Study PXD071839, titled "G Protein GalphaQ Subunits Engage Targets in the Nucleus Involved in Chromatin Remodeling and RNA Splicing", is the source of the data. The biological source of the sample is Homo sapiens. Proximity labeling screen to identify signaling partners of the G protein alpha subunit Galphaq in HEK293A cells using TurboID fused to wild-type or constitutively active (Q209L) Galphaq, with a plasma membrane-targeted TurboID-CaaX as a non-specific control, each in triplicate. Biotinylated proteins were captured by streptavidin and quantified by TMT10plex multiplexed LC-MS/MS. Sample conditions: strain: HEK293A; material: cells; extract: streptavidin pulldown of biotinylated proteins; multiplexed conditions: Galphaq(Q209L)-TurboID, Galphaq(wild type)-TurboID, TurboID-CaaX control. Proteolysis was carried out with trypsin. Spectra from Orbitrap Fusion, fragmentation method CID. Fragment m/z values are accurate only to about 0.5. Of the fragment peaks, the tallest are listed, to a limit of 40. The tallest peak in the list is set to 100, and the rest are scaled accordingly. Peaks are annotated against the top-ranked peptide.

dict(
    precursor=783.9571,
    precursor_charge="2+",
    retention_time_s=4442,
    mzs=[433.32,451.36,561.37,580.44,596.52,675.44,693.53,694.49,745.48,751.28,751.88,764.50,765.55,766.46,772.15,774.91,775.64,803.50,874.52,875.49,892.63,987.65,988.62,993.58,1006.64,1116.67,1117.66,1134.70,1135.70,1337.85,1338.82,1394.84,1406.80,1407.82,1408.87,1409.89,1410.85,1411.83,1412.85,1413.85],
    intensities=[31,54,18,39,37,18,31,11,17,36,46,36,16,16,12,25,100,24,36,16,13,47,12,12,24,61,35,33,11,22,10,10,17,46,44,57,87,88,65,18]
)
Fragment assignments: 433.32 is b1 | 451.36 is y1 | 561.37 is b2 | 580.44 is y2 | 675.44 is b3 | 693.53 is y3 | 694.49 is y3 isotope | 764.50 is y4 | 765.55 is y4 isotope | 774.91 is precursor-H2O++ | 803.50 is b4 | 874.52 is b5 | 875.49 is b5 isotope | 892.63 is y5 | 987.65 is b6 | 1006.64 is y6 | 1116.67 is b7 | 1117.66 is b7 isotope | 1134.70 is y7 | 1135.70 is y7 isotope
Sequences that fit:
1) (+304.21)-QQNQALEK(+304.21): 99%
Modified residues: a TMTpro tag on the N-terminus and a TMTpro tag on K8
Calculated mass: 1565.9023 Da
Matched intensity: 43%
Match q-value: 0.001
Observed mass: 1565.900 Da
Order not fixed by the main ion series: none